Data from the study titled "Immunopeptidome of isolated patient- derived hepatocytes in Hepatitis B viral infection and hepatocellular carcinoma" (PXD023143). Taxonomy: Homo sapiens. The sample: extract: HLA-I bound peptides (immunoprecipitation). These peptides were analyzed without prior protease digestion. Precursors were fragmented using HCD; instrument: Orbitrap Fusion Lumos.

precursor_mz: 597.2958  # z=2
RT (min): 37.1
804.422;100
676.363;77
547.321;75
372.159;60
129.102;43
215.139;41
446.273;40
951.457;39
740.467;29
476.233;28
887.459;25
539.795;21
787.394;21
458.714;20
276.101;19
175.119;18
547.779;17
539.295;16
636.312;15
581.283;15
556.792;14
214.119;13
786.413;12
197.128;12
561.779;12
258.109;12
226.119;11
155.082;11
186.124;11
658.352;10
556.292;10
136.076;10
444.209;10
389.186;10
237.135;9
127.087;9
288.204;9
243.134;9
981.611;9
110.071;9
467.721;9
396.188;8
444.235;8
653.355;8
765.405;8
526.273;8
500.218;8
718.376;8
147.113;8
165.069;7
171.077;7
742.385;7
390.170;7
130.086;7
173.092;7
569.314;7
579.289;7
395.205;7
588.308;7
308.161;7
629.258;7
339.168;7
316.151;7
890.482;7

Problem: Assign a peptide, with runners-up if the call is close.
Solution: EIM[Oxidation]QETGTRI [confident]

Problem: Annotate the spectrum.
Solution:
- y2 +RI, 288.204
- y4 +GT, 446.273
- y5 +T, 547.321
- y6 +E, 676.363
- y7 +Q, 804.422
- y8 +M[Oxidation], 951.457
- y8^2+, 476.233
- b2 +EI, 243.134
- b3 +M[Oxidation], 390.170
- y6-H2O, 658.352
- y7-H2O, 786.413
- y7-NH3, 787.394
- y8-CH4SO, 887.459
- y8-CH4SO^2+, 444.235
- y8-NH3^2+, 467.721
- b3-H2O, 372.159
- b4-H2O, 500.218
- b5-H2O, 629.258
- a2, 215.139
- internal-QE, 258.109
- internal-M[Oxidation]Q, 276.101
- internal-IM[Oxidation]Q, 389.186

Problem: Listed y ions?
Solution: y2, y4, y5, y6, y7 and y8.

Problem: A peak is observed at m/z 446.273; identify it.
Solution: Identity of m/z 446.273: y4 - the last 4 residues (GTRI), charge 1+.

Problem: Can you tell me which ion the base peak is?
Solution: Peak at m/z 804.422, assigned y7: the last 7 residues (QETGTRI), charge 1+.